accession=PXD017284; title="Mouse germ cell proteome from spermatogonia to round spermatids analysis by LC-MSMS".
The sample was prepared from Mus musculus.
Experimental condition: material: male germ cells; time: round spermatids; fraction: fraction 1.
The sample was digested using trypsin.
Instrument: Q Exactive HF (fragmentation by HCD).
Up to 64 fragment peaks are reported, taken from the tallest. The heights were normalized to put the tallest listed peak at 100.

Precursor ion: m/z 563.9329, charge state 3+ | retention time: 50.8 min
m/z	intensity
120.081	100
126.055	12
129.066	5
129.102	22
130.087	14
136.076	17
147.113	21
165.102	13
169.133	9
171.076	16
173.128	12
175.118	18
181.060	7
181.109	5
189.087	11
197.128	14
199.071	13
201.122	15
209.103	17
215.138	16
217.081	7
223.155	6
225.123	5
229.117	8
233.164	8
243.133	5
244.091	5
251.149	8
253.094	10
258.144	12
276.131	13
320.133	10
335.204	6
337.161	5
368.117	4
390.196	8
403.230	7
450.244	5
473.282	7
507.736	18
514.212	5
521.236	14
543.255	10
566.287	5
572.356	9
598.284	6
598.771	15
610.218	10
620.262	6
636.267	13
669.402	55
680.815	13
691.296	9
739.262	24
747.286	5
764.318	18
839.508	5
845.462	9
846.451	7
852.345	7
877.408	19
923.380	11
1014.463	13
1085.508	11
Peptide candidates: {"ESLFQAHIQDMNEK": 0.99}
PTMs: none; Elemental formula: C72H112N20O25S; Precursor error: -3.5 ppm; Matched intensity: 54%; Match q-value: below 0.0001; From protein: Golgin subfamily A member 4 (Golga4, Q91VW5); Location: 681-694; Taxon: Mus musculus; Stretches of unproven order: E1-S2, F4-Q5, N12-E13
What each peak is: y1 147.113, y3 390.196, y4 521.236, y5 636.267, y6 764.318, y7 877.408, y8 1014.463, y8^2 507.736, y9 1085.508, y9^2 543.255, y11^2 680.815, b2 217.081, y1-H2O 129.102, y1-NH3 130.087, y2-H2O 258.144, y6-NH3 747.286, y10-H2O^2 598.284, y10-NH3^2 598.771, b2-H2O 199.071, a2 189.087, SL-CO internal 173.128, AH-CO internal 181.109, SL internal 201.122, AH internal 209.103, HI-CO internal 223.155, QD internal 244.091, HI internal 251.149, QAH internal 337.161, QAHI internal 450.244, Imm-F 120.081
Apparently also in the isolation window: DHDNQEIAVPVANLR/3 at m/z 564.29, with y1 175.118, b2 253.094, b3 368.117, y4 473.282, b5 610.218, y6 669.402, b6 739.262, y8 839.508, b7 852.345, b8 923.380